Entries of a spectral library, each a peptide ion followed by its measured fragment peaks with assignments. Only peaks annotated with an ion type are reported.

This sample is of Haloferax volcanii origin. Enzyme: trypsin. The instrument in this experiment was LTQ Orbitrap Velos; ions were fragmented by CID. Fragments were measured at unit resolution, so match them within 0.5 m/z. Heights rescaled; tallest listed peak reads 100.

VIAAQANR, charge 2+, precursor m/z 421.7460
#1 630.38 100 (y6)
#2 213.13 21 (b2)
#3 185.14 21 (a2)
#4 412.53 16 (precursor-18(2+))
#5 559.32 13 (y5)
#6 488.31 9 (y4)
#7 360.24 7 (y3)
#8 284.20 6 (b3)
#9 355.28 5 (b4)
#10 315.71 4 (y6(2+))
#11 483.31 3 (b5)
#12 372.20 3 (y7(2+))
#13 289.18 2 (y2)
#14 613.33 2 (y6-17)
#15 631.40 2 (y6+i)
Est. probability: 99%

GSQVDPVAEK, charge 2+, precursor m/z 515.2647
#1 506.11 100 (precursor-18(2+))
#2 658.39 70 (y6)
#3 757.49 52 (y7)
#4 443.37 49 (y8(2+))
#5 543.35 23 (y5)
#6 372.20 19 (b4)
#7 434.45 18 (y8-18(2+))
#8 487.35 15 (b5)
#9 754.39 13 (b8)
#10 659.35 13 (y6+i)
#11 758.45 12 (y7+i)
#12 273.08 12 (b3)
#13 347.23 11 (y3)
#14 469.33 7 (b5-18)
#15 355.23 7 (b4-17)
#16 683.41 6 (b7)
#17 883.58 6 (b9)
#18 885.65 5 (y8)
#19 544.47 4 (y5+i)
Est. probability: 99%

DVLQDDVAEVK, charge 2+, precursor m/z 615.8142
#1 508.81 100 (y9(2+))
#2 903.53 62 (y8)
#3 606.42 52 (precursor-18(2+))
#4 775.45 51 (y7)
#5 1016.59 37 (y9)
#6 856.42 17 (b8)
#7 1084.52 16 (b10)
#8 985.53 14 (b9)
#9 328.22 12 (b3)
#10 215.05 12 (b2)
#11 571.41 12 (b5)
#12 446.30 11 (y4)
#13 660.45 11 (y6)
#14 187.13 9 (a2)
#15 375.16 7 (y3)
#16 357.29 6 (y3-18)
#17 886.53 6 (y8-17)
#18 246.17 6 (y2)
Est. probability: 99%

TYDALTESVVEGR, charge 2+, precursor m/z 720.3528
#1 876.43 100 (y8)
#2 646.41 60 (y6)
#3 775.41 45 (y7)
#4 711.36 41 (precursor-18(2+))
#5 460.17 30 (y4)
#6 989.64 28 (y9)
#7 1175.59 26 (y11)
#8 546.22 24 (b5-18)
#9 564.17 19 (b5)
#10 361.17 18 (y3)
#11 1208.67 17 (b11)
#12 1060.59 16 (y10)
#13 559.37 16 (y5)
#14 1079.50 14 (b10)
#15 962.52 13 (b9-18)
#16 380.19 13 (b3)
#17 980.40 12 (b9)
#18 858.47 10 (y8-18)
#19 451.17 10 (b4)
#20 794.51 9 (b7)
Est. probability: 99%